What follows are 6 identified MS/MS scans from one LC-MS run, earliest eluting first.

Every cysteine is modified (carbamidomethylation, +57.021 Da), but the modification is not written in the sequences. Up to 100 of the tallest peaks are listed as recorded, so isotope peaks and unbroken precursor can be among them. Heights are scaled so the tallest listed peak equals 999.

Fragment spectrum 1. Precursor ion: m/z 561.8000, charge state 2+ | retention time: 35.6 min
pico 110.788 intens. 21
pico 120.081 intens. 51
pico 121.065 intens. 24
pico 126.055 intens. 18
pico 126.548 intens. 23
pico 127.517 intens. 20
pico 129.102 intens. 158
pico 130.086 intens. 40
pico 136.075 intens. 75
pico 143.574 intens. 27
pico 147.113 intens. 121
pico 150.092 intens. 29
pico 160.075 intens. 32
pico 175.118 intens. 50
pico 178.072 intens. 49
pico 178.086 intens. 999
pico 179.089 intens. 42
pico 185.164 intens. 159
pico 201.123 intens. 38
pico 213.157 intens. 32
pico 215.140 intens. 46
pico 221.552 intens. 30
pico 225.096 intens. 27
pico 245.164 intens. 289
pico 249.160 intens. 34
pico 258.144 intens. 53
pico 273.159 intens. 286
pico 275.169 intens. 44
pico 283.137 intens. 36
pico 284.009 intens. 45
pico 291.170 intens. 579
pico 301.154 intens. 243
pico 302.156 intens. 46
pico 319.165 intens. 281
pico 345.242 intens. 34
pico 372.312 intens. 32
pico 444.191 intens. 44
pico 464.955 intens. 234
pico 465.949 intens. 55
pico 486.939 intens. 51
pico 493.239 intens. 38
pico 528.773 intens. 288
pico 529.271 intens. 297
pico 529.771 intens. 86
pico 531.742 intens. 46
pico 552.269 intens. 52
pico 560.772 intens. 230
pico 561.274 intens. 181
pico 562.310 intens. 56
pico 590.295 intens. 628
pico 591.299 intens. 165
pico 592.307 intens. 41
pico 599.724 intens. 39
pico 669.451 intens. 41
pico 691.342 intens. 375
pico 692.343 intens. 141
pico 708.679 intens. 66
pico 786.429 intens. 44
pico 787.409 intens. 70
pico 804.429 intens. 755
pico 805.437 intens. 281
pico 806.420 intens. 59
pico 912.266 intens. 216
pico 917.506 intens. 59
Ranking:
1. [Acetyl]-YLLTPSMQK, 99%
Share of listed intensity explained: 61%; Taxon: Homo sapiens; Residues whose order the peaks leave open: S6-M7
Annotation: 147.113 is y1 +K | 275.169 is y2 +Q | 493.239 is y4 +SM | 590.295 is y5 +P | 691.342 is y6 +T | 804.429 is y7 +L | 917.506 is y8 +L | 319.165 is b2 +[Acetyl]-YL | 129.102 is y1-H2O | 130.086 is y1-NH3 | 258.144 is y2-NH3 | 786.429 is y7-H2O | 787.409 is y7-NH3 | 301.154 is b2-H2O | 178.086 is a1 | 291.170 is a2 | 215.140 is internal LT | 444.191 is internal PSMQ | 136.075 is imm. Y | 179.089 is a1 isotope | 302.156 is b2-H2O isotope | 591.299 is y5 isotope | 592.307 is y5 2nd isotope | 692.343 is y6 isotope | 805.437 is y7 isotope

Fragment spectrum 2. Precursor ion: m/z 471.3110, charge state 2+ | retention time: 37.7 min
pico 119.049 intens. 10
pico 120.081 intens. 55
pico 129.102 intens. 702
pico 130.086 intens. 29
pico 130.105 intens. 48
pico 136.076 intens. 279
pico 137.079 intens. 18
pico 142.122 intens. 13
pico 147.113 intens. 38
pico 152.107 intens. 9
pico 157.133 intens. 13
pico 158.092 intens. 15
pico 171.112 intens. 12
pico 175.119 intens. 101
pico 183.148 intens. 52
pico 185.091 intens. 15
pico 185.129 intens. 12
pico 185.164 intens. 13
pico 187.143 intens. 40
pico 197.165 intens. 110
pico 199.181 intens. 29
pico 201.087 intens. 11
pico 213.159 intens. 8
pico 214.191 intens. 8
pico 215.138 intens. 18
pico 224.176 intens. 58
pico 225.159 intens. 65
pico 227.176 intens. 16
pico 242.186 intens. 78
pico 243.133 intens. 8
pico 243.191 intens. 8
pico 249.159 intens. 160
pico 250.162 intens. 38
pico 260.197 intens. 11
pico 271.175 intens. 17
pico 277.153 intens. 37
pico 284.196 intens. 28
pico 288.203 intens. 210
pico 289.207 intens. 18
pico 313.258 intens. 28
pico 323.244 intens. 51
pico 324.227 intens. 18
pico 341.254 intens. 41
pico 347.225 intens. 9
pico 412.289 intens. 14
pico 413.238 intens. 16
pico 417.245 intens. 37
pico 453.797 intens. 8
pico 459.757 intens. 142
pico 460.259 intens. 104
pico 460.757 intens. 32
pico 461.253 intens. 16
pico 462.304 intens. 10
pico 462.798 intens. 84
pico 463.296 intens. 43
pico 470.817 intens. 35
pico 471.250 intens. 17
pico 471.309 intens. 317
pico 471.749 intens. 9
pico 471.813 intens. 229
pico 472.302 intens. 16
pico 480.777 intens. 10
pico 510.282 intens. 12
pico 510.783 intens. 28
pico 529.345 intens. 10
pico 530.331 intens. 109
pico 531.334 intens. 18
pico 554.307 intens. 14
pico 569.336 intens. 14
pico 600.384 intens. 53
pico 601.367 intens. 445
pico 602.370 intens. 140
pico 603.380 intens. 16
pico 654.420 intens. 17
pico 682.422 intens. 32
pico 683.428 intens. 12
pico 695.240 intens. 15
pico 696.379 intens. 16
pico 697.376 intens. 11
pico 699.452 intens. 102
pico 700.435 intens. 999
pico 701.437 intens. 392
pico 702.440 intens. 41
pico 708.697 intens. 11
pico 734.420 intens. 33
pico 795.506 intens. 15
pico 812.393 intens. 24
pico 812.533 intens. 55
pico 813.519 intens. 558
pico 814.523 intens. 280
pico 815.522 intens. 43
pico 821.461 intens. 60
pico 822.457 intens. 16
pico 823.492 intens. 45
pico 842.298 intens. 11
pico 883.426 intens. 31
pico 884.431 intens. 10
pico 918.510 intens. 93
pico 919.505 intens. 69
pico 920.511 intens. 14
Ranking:
1. KLVALQ[Deamidated]LR, 99%
Share of listed intensity explained: 61%; Taxon: Homo sapiens; Residues whose order the peaks leave open: none
Annotation: 175.119 is y1 +R | 288.203 is y2 +L | 417.245 is y3 +Q[Deamidated] | 530.331 is y4 +L | 601.367 is y5 +A | 700.435 is y6 +V | 813.519 is y7 +L | 242.186 is b2 +KL | 341.254 is b3 +V | 412.289 is b4 +A | 654.420 is b6 +LQ[Deamidated] | 158.092 is y1-NH3 | 271.175 is y2-NH3 | 224.176 is b2-H2O | 225.159 is b2-NH3 | 323.244 is b3-H2O | 324.227 is b3-NH3 | 214.191 is a2 | 313.258 is a3 | 462.304 is precursor-H2O(2+) | 462.798 is precursor-NH3(2+) | 471.309 is precursor(2+) | 157.133 is internal AL-CO | 171.112 is internal VA | 185.129 is internal AL | 185.164 is internal LV-CO | 213.159 is internal LV | 215.138 is internal LQ[Deamidated]-CO | 243.133 is internal LQ[Deamidated] | 284.196 is internal LVA | 413.238 is internal VALQ[Deamidated] | 243.191 is b2 isotope | 289.207 is y2 isotope | 463.296 is precursor-NH3(2+) isotope | 471.813 is precursor(2+) isotope | 531.334 is y4 isotope | 602.370 is y5 isotope | 701.437 is y6 isotope | 702.440 is y6 2nd isotope | 814.523 is y7 isotope | 815.522 is y7 2nd isotope

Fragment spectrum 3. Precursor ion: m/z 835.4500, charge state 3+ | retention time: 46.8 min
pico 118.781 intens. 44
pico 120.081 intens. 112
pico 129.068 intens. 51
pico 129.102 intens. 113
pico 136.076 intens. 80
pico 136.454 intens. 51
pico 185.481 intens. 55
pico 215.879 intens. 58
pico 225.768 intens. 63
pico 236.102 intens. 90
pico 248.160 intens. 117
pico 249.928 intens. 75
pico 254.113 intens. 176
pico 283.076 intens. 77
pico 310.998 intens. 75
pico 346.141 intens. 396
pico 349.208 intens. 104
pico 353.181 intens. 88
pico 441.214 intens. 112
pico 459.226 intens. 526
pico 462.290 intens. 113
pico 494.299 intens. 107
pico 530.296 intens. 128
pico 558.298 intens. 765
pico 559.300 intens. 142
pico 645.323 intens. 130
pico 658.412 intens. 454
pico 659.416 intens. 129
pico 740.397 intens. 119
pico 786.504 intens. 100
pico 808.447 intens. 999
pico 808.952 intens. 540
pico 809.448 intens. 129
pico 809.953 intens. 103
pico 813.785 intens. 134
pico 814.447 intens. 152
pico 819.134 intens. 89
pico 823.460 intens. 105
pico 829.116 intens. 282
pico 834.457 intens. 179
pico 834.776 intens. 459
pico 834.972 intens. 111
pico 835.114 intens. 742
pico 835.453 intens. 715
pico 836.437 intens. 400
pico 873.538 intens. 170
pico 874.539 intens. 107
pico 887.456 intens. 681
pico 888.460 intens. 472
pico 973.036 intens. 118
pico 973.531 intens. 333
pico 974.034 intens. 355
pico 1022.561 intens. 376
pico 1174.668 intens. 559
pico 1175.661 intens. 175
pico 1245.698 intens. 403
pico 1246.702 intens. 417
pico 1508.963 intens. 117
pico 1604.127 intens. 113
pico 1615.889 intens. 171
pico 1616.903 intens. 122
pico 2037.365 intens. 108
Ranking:
1. [Acetyl]-M[Oxidation]GTLVSLEPSSVASDVSKPVLTTK, 90%
Share of listed intensity explained: 38%; Taxon: Homo sapiens; Residues whose order the peaks leave open: M1-L4, S6-E8, P9-V12, S14-V16, P19-V20, T23-K24
Annotation: 248.160 is y2 +TK | 349.208 is y3 +T | 462.290 is y4 +L | 658.412 is y6 +PV | 786.504 is y7 +K | 873.538 is y8 +S | 1174.668 is y11 +SDV | 1245.698 is y12 +A | 1615.889 is y16 | 808.447 is y16(2+) | 973.036 is y19(2+) +SLE | 1022.561 is y20(2+) +V | 129.102 is y1-H2O | 659.416 is y6 isotope | 808.952 is y16(2+) isotope | 809.448 is y16(2+) 2nd isotope | 809.953 is y16(2+) 3rd isotope | 874.539 is y8 isotope | 1175.661 is y11 isotope | 1246.702 is y12 isotope | 1616.903 is y16 isotope

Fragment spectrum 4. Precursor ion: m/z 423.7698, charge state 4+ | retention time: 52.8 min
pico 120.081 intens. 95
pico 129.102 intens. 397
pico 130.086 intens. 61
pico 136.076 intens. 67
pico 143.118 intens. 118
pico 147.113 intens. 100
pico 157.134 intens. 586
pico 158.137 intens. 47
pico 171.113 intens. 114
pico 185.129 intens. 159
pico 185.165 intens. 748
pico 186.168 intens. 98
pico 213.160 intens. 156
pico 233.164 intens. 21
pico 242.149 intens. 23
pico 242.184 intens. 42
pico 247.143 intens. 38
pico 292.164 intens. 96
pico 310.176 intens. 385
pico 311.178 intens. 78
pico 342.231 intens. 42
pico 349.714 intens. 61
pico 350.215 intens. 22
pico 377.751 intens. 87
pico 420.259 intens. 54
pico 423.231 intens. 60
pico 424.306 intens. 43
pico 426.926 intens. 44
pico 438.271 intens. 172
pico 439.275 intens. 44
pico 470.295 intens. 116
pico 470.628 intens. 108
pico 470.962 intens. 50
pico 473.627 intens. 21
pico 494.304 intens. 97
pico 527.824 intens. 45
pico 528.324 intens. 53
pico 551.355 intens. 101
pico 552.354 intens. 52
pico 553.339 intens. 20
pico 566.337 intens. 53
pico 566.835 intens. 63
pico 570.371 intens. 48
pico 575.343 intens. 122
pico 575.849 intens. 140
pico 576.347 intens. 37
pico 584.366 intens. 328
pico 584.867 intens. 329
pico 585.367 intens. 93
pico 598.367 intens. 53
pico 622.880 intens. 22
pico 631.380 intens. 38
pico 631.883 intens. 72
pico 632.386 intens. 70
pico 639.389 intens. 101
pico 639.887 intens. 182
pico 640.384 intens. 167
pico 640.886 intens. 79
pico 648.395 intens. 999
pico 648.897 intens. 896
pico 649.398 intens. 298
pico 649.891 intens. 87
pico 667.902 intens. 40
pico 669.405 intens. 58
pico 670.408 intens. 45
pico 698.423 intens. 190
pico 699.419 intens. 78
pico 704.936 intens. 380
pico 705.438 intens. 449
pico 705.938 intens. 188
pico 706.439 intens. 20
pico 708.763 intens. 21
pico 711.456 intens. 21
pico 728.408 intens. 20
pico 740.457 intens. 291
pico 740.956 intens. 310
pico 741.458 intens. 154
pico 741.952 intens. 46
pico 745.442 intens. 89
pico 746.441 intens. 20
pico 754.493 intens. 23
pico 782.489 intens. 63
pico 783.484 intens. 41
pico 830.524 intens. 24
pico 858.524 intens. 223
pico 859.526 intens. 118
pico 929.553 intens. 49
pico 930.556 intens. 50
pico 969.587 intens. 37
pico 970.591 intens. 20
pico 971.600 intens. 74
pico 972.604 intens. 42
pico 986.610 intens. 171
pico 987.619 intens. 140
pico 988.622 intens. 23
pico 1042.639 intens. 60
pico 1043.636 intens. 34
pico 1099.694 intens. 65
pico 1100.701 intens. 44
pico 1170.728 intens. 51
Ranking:
1. LVALQLRSIFIKYK, 99%
Share of listed intensity explained: 77%; Taxon: Homo sapiens; Residues whose order the peaks leave open: L1-V2, R7-I9
Annotation: 147.113 is y1 +K | 310.176 is y2 +Y | 438.271 is y3 +K | 551.355 is y4 +I | 698.423 is y5 +F | 349.714 is y5(2+) | 527.824 is y8(2+) +RSI | 584.366 is y9(2+) +L | 648.395 is y10(2+) +Q | 704.936 is y11(2+) +L | 470.295 is y11(3+) | 740.457 is y12(2+) +A | 213.160 is b2 +LV | 129.102 is y1-H2O | 130.086 is y1-NH3 | 292.164 is y2-H2O | 420.259 is y3-H2O | 575.849 is y9-NH3(2+) | 639.389 is y10-H2O(2+) | 639.887 is y10-NH3(2+) | 185.165 is a2 | 143.118 is internal VA-CO | 157.134 is internal AL-CO | 171.113 is internal VA | 185.129 is internal AL | 242.149 is internal LQ | 242.184 is internal IK | 120.081 is imm. F | 136.076 is imm. Y | 158.137 is internal AL-CO isotope | 186.168 is a2 isotope | 311.178 is y2 isotope | 350.215 is y5(2+) isotope | 439.275 is y3 isotope | 470.628 is y11(3+) isotope | 470.962 is y11(3+) 2nd isotope | 528.324 is y8(2+) isotope | 552.354 is y4 isotope | 576.347 is y9-NH3(2+) isotope | 584.867 is y9(2+) isotope | 585.367 is y9(2+) 2nd isotope | 640.384 is y10-NH3(2+) isotope | 640.886 is y10-NH3(2+) 2nd isotope | 648.897 is y10(2+) isotope | 649.398 is y10(2+) 2nd isotope | 705.438 is y11(2+) isotope | 705.938 is y11(2+) 2nd isotope | 706.439 is y11(2+) 3rd isotope | 740.956 is y12(2+) isotope | 741.458 is y12(2+) 2nd isotope

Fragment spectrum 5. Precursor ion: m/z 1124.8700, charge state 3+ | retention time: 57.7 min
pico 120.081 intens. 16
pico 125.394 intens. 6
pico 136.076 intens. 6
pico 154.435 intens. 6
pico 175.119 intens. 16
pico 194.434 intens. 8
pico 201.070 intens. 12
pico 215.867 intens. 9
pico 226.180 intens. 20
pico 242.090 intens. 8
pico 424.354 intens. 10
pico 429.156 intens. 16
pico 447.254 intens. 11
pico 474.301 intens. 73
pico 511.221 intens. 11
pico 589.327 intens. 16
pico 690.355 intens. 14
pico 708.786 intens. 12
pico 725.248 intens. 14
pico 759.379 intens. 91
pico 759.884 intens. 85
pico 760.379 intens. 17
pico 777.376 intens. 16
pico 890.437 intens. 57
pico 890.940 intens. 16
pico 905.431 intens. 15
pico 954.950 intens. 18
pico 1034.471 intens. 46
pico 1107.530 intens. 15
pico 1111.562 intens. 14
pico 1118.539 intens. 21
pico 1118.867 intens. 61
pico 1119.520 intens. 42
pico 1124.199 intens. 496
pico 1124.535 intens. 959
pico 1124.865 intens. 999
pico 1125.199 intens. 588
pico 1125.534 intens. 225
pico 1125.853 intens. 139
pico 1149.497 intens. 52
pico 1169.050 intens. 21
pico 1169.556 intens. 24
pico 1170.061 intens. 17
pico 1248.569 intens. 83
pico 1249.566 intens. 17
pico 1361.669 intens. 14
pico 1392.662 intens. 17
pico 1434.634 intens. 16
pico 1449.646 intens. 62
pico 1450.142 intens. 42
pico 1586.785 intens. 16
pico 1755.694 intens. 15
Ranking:
1. MAAQGAPRFLLTFDFDETIVDENSDDSIVR, 90%
Share of listed intensity explained: 49%; Taxon: Homo sapiens; Residues whose order the peaks leave open: M1-T18, N23-D25, S27-V29
Annotation: 175.119 is y1 +R | 474.301 is y4 +SIV | 589.327 is y5 +D | 905.431 is y8 +NSD | 1034.471 is y9 +E | 1149.497 is y10 +D | 1248.569 is y11 +V | 1361.669 is y12 +I | 1392.662 is b25(2+) | 1118.867 is precursor-H2O(3+) | 1124.865 is precursor(3+) | 511.221 is internal TFDF | 120.081 is imm. F | 1125.199 is precursor(3+) isotope | 1125.534 is precursor(3+) 2nd isotope | 1249.566 is y11 isotope

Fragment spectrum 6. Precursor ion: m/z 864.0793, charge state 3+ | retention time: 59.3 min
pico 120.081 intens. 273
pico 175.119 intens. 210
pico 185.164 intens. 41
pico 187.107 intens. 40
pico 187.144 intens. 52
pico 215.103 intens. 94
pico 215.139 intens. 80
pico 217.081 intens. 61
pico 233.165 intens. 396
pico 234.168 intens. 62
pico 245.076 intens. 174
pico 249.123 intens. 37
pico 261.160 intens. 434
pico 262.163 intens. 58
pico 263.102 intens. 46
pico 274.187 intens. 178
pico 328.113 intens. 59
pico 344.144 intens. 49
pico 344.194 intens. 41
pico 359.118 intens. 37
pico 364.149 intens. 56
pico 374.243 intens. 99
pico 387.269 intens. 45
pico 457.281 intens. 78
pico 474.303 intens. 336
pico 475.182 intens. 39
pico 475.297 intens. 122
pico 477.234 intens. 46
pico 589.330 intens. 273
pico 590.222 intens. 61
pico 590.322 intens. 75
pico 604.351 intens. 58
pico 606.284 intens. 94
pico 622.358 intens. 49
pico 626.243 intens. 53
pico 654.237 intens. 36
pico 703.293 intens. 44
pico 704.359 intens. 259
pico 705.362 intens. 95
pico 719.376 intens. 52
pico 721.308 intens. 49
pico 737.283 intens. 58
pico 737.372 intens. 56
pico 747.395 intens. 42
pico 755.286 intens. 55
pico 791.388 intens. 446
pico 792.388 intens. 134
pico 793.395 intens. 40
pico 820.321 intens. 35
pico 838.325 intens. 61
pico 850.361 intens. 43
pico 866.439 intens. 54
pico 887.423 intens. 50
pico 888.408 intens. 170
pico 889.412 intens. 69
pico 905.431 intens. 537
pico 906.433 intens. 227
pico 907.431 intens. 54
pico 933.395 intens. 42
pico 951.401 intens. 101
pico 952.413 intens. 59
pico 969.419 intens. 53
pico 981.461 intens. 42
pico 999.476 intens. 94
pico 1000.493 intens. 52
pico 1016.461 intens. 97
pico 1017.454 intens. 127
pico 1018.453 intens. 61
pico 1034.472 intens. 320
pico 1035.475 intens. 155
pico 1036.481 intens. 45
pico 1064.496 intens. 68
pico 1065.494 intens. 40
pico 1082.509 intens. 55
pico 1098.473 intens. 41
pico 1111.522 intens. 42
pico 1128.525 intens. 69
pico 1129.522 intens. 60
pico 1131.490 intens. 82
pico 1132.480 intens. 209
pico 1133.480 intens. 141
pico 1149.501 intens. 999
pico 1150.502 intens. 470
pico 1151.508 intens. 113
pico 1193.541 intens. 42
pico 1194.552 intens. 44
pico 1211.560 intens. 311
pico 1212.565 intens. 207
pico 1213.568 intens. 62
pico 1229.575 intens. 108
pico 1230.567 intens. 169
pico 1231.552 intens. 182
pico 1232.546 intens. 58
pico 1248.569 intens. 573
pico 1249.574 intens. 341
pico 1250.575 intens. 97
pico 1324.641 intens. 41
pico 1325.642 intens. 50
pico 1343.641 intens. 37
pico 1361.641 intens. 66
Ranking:
1. FLLTFDFDETIVDENSDDSIVR, 99%
Share of listed intensity explained: 86%; Taxon: Homo sapiens; Residues whose order the peaks leave open: F1-L2, T4-F5, D6-D8
Annotation: 175.119 is y1 +R | 274.187 is y2 +V | 387.269 is y3 +I | 474.303 is y4 +S | 589.330 is y5 +D | 704.359 is y6 +D | 791.388 is y7 +S | 905.431 is y8 +N | 1034.472 is y9 +E | 1149.501 is y10 +D | 1248.569 is y11 +V | 1361.641 is y12 +I | 261.160 is b2 +FL | 374.243 is b3 +L | 622.358 is b5 +TF | 999.476 is b8 +DFD | 1128.525 is b9 +E | 1229.575 is b10 +T | 887.423 is y8-H2O | 888.408 is y8-NH3 | 1016.461 is y9-H2O | 1017.454 is y9-NH3 | 1131.490 is y10-H2O | 1132.480 is y10-NH3 | 1230.567 is y11-H2O | 1231.552 is y11-NH3 | 1343.641 is y12-H2O | 457.281 is b4-H2O | 604.351 is b5-H2O | 719.376 is b6-H2O | 866.439 is b7-H2O | 1211.560 is b10-H2O | 1324.641 is b11-H2O | 233.165 is a2 | 187.107 is internal VD-CO | 187.144 is internal LT-CO | 215.103 is internal VD | 215.139 is internal LT | 217.081 is internal DE-CO | 245.076 is internal DE | 249.123 is internal TF | 263.102 is internal FD | 344.144 is internal VDE | 359.118 is internal DEN | 364.149 is internal TFD | 477.234 is internal LTFD | 120.081 is imm. F | 234.168 is a2 isotope | 262.163 is b2 isotope | 705.362 is y6 isotope | 792.388 is y7 isotope | 793.395 is y7 2nd isotope | 889.412 is y8-NH3 isotope | 906.433 is y8 isotope | 907.431 is y8 2nd isotope | 1018.453 is y9-NH3 isotope | 1035.475 is y9 isotope | 1036.481 is y9 2nd isotope | 1129.522 is b9 isotope | 1133.480 is y10-NH3 isotope | 1150.502 is y10 isotope | 1151.508 is y10 2nd isotope | 1212.565 is b10-H2O isotope | 1213.568 is b10-H2O 2nd isotope | 1232.546 is y11-NH3 isotope | 1249.574 is y11 isotope | 1250.575 is y11 2nd isotope | 1325.642 is b11-H2O isotope

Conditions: organism=Homo sapiens. Digestion of the proteins employed trypsin. Fragmented by HCD.